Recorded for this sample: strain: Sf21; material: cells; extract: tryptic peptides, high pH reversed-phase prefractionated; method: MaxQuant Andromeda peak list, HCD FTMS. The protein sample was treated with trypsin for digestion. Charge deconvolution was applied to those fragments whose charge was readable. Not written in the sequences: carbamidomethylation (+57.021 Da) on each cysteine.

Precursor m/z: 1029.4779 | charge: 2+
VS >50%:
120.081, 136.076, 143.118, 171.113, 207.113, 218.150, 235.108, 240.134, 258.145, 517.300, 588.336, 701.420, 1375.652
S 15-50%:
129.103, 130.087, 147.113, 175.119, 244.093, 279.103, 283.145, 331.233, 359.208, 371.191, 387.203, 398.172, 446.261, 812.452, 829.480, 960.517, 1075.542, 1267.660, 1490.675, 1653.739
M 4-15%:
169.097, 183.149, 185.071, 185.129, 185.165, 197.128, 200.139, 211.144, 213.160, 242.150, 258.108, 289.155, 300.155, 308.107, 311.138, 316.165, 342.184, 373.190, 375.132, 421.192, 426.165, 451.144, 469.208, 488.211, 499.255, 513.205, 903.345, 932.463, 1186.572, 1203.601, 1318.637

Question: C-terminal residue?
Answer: Lysine (K)

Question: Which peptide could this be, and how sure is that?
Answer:
  AVSFYDGDQDMQLAADLAK (confidence 0.99)

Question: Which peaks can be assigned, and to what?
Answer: [(207.113, "internal SF-CO"), (136.076, "imm(Y)"), (171.113, "b2"), (120.081, "imm(F)"), (588.336, "y6"), (258.145, "b3"), (235.108, "internal SF"), (240.134, "b3-H2O"), (143.118, "a2"), (517.300, "y5"), (701.420, "y7"), (1375.652, "y13"), (218.150, "y2"), (446.261, "y4"), (960.517, "y9"), (1490.675, "y14"), (147.113, "y1"), (331.233, "y3"), (387.203, "b4-H2O"), (1075.542, "y10"), (283.145, "internal FY-CO"), (1653.739, "y15"), (129.103, "y1-H2O"), (398.172, "internal SFY"), (130.087, "y1-NH3"), (812.452, "y8-NH3"), (371.191, "internal LAAD"), (829.480, "y8"), (244.093, "internal DQ"), (300.155, "internal ADL"), (258.108, "internal AAD"), (1203.601, "y11"), (451.144, "internal YDGD"), (375.132, "internal QDM"), (311.138, "internal FY"), (200.139, "y2-H2O"), (1318.637, "y12"), (185.129, "internal LA"), (426.165, "internal FYD"), (1186.572, "y11-NH3"), (373.190, "internal MQL"), (242.150, "internal QL")]

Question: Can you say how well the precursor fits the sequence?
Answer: That is an error of 0.0 ppm, since the calculated m/z is 1029.4779.

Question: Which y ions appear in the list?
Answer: y1, y2, y3, y4, y5, y6, y7, y8, y9, y10, y11, y12, y13, y14 and y15.

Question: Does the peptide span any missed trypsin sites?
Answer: Zero missed sites.